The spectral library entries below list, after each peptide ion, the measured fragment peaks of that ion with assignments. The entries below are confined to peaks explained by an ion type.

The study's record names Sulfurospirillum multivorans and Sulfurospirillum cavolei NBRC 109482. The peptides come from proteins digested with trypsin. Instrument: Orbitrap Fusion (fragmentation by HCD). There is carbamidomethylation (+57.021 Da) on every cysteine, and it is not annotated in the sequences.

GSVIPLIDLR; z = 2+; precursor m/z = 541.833
175.12 34 y1
183.15 37 internal-IP-CO
211.14 41 internal-IP
216.13 17 a3
226.12 477 b3-H2O
244.13 239 b3
288.20 266 y2
329.22 54 a4
357.21 33 b4
363.73 131 y6²⁺
403.23 24 y3
420.27 13 y7²⁺
439.26 40 internal-PLID
516.32 54 y4
552.34 10 internal-PLIDL
629.40 49 y5
709.43 21 y6-NH3
726.45 999 y6
839.54 68 y7
Certainty: very strong

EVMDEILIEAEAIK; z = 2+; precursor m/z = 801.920
129.10 91 y1-H2O
130.09 86 y1-NH3
147.11 152 y1
201.12 731 a2
211.11 136 b2-H2O
229.12 462 b2
245.08 263 internal-DE
247.07 258 internal-MD
260.20 97 y2
331.23 124 y3
342.15 108 b3-H2O
358.16 127 internal-DEI
376.12 382 internal-MDE
457.18 230 b4-H2O
460.28 101 y4
475.19 91 b4
489.20 107 internal-MDEI
531.31 230 y5
586.22 219 b5-H2O
604.23 150 b5
660.36 432 y6
699.30 93 b6-H2O
717.31 81 b6
773.44 604 y7
886.53 999 y8
999.61 420 y9
1128.65 183 y10
1243.68 337 y11
1374.72 284 y12
Certainty: very strong

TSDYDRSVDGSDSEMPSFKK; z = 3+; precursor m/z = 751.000
129.10 205 y1-H2O
147.11 122 y1
161.09 433 a2
171.08 72 b2-H2O
189.09 340 b2
217.08 94 internal-SE
275.21 128 y2
276.17 102 internal-FK
286.10 142 b3-H2O
303.68 71 y5²⁺
304.11 131 b3
422.28 73 y3
460.26 182 internal-PSFK
477.24 96 y8²⁺
509.31 80 y4
606.36 999 y5
649.76 77 b12²⁺
684.27 75 b13-H2O²⁺
737.40 362 y6
825.34 76 b7
835.40 68 y15²⁺
866.45 160 y7
892.91 86 y16²⁺
924.41 159 b8
953.48 260 y8
974.44 178 y17²⁺
1022.95 92 y18-H2O²⁺
1031.96 447 y18²⁺
1039.43 212 b9
1068.50 152 y9
1075.47 233 y19²⁺
1096.46 85 b10
1212.56 108 y11
1298.52 121 b12
1514.59 70 b14
Certainty: very strong

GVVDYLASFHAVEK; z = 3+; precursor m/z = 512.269
110.07 37 H immonium
120.08 114 F immonium
129.10 999 a2
130.09 56 y1-NH3
136.08 502 Y immonium
147.11 100 y1
157.10 291 b2
187.11 78 internal-VD-CO
215.10 138 internal-VD
249.16 170 internal-YL-CO
251.10 270 internal-DY-CO
258.14 52 y2-H2O
276.16 59 y2
277.15 77 internal-YL
279.10 238 internal-DY
375.22 38 y3
378.17 170 internal-VDY
392.18 97 internal-DYL
409.21 50 y7²⁺
443.20 73 internal-ASFH
444.73 102 y8²⁺
446.26 97 y4
463.22 37 internal-DYLA
501.27 94 y9²⁺
582.81 75 y10²⁺
583.32 110 y5
640.32 75 y11²⁺
689.86 38 y12²⁺
730.39 90 y6
817.42 298 y7
888.46 540 y8
1001.54 150 y9
Certainty: very strong

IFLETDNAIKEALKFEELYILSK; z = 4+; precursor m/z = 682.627
120.08 611 F immonium
129.10 378 y1-H2O
130.09 58 y1-NH3
136.08 182 Y immonium
147.11 133 y1
173.13 114 internal-LS-CO
201.12 95 internal-LS
215.14 247 internal-LE-CO
233.16 999 a2
234.14 185 y2
243.13 185 internal-LE
261.16 450 b2
347.23 136 y3
460.31 56 y4
623.38 86 y5
635.36 78 y10²⁺
742.41 181 y19³⁺
785.42 165 y20³⁺
823.12 377 y21³⁺
855.99 86 y14²⁺
865.50 77 y7
872.14 68 y22³⁺
912.53 61 y15²⁺
994.55 100 y8
1005.07 81 y17²⁺
1062.58 78 y18²⁺
1113.11 253 y19²⁺
1141.62 209 y9
1169.12 74 y20-NH3²⁺
1177.63 157 y20²⁺
Certainty: very strong

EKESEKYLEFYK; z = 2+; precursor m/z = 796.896
120.08 82 F immonium
129.10 770 y1-H2O
130.09 174 y1-NH3
136.08 205 Y immonium
147.11 390 y1
240.13 515 b2-H2O
258.14 108 b2
310.18 421 y2
369.18 161 b3-H2O
387.19 233 b3
457.24 301 y3
585.25 76 b5-H2O
586.29 163 y4
659.32 100 y10-H2O²⁺
668.33 141 y10²⁺
699.37 143 y5
732.38 204 y11²⁺
787.89 999 precursor-H2O²⁺
862.44 262 y6
876.41 78 b7-H2O
990.53 197 y7
1118.54 77 b9-H2O
1119.58 81 y8
1136.55 114 b9
1206.61 299 y9
1265.61 125 b10-H2O
1283.62 120 b10
1335.65 313 y10
Certainty: very strong